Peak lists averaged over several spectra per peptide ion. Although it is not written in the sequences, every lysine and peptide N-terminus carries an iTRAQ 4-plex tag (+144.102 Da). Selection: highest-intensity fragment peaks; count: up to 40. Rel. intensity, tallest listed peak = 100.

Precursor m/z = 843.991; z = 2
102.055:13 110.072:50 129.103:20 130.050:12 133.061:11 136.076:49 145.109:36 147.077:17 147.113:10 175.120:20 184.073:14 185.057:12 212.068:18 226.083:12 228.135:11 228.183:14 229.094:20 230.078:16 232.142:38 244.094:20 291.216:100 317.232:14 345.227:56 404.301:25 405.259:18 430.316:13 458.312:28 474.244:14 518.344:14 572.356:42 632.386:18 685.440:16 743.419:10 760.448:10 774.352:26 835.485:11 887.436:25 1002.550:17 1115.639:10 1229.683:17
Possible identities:
* SIINLNQQNNIK: very strong
Modified residues: only the fixed ones
Monoisotopic mass: 1685.9668 Da
Matched intensity: 56%
Backbone bonds with an ion: 10 of 11
Source protein: cGMP-dependent protein kinase (PKG, Q8I719)
Location: 576-587
Protein's organism: Plasmodium falciparum
Marked peaks: 291.22 [y1+], 404.30 [y2+], 518.34 [y3+], 632.39 [y4+], 760.45 [y5+], 1002.55 [y7+], 1115.64 [y8+], 1229.68 [y9+], 232.14 [b1+], 345.23 [b2+], 458.31 [b3+], 572.36 [b4+], 685.44 [b5+], 743.42 [y5-NH3+], 317.23 [a2+], 430.32 [a3+], 835.49 [precursor-NH3++], 228.14 [internal IN], 229.09 [internal NN], 145.11 [whole tag]

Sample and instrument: The sample is from Plasmodium falciparum. The data were collected using HCD fragmentation.